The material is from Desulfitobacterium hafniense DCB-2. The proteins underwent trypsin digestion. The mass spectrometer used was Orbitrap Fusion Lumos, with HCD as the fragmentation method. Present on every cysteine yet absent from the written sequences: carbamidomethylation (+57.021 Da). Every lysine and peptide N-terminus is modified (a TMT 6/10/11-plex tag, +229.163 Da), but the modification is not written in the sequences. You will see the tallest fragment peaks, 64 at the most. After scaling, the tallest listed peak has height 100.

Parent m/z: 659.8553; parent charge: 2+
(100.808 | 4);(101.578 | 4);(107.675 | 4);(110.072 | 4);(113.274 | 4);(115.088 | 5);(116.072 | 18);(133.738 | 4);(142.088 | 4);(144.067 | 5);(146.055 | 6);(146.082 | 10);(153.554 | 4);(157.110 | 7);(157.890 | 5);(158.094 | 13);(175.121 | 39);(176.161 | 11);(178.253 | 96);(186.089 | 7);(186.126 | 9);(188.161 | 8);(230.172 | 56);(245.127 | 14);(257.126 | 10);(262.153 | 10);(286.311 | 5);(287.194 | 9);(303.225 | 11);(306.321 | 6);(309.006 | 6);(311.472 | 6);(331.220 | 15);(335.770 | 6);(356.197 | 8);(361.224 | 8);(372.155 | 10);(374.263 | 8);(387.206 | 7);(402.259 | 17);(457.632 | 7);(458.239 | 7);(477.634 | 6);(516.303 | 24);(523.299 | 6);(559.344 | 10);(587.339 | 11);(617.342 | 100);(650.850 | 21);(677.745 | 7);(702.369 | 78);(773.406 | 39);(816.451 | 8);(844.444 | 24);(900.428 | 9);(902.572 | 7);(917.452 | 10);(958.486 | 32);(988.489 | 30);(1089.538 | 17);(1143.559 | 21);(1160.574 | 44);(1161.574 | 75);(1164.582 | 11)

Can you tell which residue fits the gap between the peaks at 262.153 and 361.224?
A gap of 99.071 fits valine (V), residue mass 99.068.

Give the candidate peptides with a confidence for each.
TANADAANVSR
Match confidence: almost certain
Not ruled out: none

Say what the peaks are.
{"157.110": "y1-H2O", "158.094": "y1-NH3", "175.121": "y1", "186.089": "internal AN", "230.172": "tag ion", "245.127": "y2-NH3", "257.126": "internal ANA", "262.153": "y2", "303.225": "a1", "331.220": "b1", "356.197": "internal AANV", "361.224": "y3", "372.155": "internal ANAD", "374.263": "a2", "402.259": "b2", "458.239": "y4-NH3", "516.303": "b3", "559.344": "a4", "587.339": "b4", "617.342": "y6", "650.850": "parent-H2O(2+)", "702.369": "b5", "773.406": "b6", "816.451": "a7", "844.444": "b7", "900.428": "y9-NH3", "917.452": "y9", "958.486": "b8", "988.489": "y10"}

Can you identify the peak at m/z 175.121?
What appears at m/z 175.121 is y1, namely the last residue (R), charge 1+.

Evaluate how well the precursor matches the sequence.
Calculation gives m/z 659.8493, hence an error of +9.1 ppm.

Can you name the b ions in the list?
b1, b2, b3, b4, b5, b6, b7 and b8.